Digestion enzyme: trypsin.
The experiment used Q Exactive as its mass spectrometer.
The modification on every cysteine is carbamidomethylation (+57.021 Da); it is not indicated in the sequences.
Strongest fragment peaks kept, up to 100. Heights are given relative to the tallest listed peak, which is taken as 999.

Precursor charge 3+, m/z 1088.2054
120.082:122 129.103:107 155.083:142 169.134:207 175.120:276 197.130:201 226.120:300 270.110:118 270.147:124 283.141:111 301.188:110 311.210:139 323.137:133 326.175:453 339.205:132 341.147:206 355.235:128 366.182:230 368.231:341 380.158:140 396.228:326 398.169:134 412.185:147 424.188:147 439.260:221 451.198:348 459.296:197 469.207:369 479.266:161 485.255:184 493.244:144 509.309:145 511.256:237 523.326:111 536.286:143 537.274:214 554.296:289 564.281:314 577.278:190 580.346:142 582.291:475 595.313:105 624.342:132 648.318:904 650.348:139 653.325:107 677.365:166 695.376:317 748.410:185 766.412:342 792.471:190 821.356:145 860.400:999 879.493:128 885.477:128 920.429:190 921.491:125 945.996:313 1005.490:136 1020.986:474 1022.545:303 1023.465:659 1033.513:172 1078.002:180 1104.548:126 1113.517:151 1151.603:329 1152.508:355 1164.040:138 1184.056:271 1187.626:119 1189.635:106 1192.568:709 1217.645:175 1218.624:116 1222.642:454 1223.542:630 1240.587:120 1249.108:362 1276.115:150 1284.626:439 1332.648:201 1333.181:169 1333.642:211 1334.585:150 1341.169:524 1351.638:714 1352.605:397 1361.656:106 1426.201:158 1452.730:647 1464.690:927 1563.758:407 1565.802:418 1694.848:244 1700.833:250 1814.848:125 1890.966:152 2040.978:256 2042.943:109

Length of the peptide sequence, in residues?
Peptide length = 30 residues.

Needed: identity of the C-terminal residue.
It is arginine (R).

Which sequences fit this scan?
- ADGPAGILAIGTANPENHVLQAEYPDYYFR | almost certain, 99%

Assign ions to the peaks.
860.400	y6
1464.690	y11
648.318	y4
1192.568	y20^2
1023.465	y7
1452.730	y26-H2O^2
1223.542	y9
1341.169	y23^2
582.291	b7
1020.986	y16^2
1222.642	b14
1284.626	y22^2
1563.758	y12
469.207	b6
1249.108	y21^2
1152.508	y8
451.198	b6-H2O
766.412	b9
695.376	b8
564.281	b7-H2O
226.120	internal GPA
554.296	a7
175.120	y1
1184.056	y20-NH3^2
2040.978	y16
1700.833	y13
341.147	b4
1332.648	y23-NH3^2
577.278	internal PENHV
748.410	b9-H2O
485.255	y3
1078.002	y17^2
677.365	b8-H2O
1426.201	y25^2
1113.517	y18^2
1276.115	y22-NH3^2
1334.585	y10-NH3
412.185	b5
155.083	internal GP
1164.040	y19^2
323.137	b4-H2O
339.205	internal PAGI
879.493	b10
355.235	internal AGIL
1814.848	y14
120.082	immonium F
1240.587	y21-NH3^2
270.110	internal DGP
523.326	internal PAGILA
283.141	internal ANP

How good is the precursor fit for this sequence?
Calc. m/z 1088.1983, error +6.5 ppm.

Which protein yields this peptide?
Chalcone synthase (CHS, P13114), residues 18 to 47; the same sequence is also encoded elsewhere (other genes: 2).

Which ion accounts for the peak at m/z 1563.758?
m/z 1563.758 is identified as y12, representing the last 12 residues (VLQAEYPDYYFR), charge 1+.

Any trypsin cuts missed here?
No site was missed.